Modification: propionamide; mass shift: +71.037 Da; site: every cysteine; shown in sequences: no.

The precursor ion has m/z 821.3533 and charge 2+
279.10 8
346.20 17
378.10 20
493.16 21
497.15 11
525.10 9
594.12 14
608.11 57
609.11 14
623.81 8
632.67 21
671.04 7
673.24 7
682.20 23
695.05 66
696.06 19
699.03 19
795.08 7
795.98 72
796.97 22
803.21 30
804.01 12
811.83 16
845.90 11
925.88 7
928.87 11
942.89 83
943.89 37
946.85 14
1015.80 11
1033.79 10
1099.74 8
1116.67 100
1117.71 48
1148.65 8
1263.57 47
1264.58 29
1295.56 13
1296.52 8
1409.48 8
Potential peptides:
* YDVFCFTSN(deam)FNGR (80%)
* YDVFCFTSNFN(deam)GR (5%)
Source protein: Hyaluronan and proteoglycan link protein 1 (HAPLN1, P10915)
Location: 248-260
Taxon: Homo sapiens
Matched peaks, taking the likeliest candidate: 279.10 [b2], 346.20 [y3], 378.10 [b3], 493.16 [y4], 497.15 [a4], 525.10 [b4], 608.11 [y5], 609.11 [y5 isotope], 623.81 [y10-H2O++], 632.67 [y10++], 671.04 [a5], 673.24 [y11-H2O++], 682.20 [y11++ or b5-NH3], 695.05 [y6], 696.06 [y6 isotope], 699.03 [b5], 795.98 [y7], 796.97 [y7 isotope]

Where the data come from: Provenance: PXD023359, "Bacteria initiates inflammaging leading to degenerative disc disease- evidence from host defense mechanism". The origin of the sample is Homo sapiens. Conditions of this sample: clinical group: normal disc. Protease: trypsin. Acquisition: CID on LTQ Orbitrap Velos. MS2 resolution: low (0.5 m/z tolerance).